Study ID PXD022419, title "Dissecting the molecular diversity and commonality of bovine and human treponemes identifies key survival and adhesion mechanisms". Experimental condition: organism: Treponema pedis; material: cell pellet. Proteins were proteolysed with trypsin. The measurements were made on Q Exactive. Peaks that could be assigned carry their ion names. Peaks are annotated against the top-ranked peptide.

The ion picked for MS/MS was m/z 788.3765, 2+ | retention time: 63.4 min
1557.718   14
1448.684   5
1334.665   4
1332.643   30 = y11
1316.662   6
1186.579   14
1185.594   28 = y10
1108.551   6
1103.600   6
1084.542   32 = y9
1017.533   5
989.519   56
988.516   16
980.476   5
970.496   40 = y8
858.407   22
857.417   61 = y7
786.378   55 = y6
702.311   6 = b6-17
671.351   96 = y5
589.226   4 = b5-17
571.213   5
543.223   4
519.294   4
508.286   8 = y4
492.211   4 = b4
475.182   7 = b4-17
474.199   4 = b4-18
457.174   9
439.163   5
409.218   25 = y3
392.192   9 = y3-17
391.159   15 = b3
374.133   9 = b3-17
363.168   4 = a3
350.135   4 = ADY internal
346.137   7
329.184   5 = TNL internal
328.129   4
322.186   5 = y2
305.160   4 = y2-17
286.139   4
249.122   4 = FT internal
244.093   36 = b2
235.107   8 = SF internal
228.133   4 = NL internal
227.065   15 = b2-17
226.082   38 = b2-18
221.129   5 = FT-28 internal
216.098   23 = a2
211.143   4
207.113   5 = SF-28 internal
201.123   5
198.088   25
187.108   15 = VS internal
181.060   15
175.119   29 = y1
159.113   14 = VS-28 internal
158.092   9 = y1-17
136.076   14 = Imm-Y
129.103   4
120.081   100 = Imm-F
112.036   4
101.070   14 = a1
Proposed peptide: QDFTNLADYVSFR [0.99]
Formula: C71H102N18O23 | Mass error: +1.2 ppm | Intensity explained: 75% | Bonds covered: 11 of 12 | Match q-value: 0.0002 | From protein: Histidine kinase/HSP90-like ATPase domain-containing protein (TPE_1496, S6A404) | Observed mass: 1574.738 Da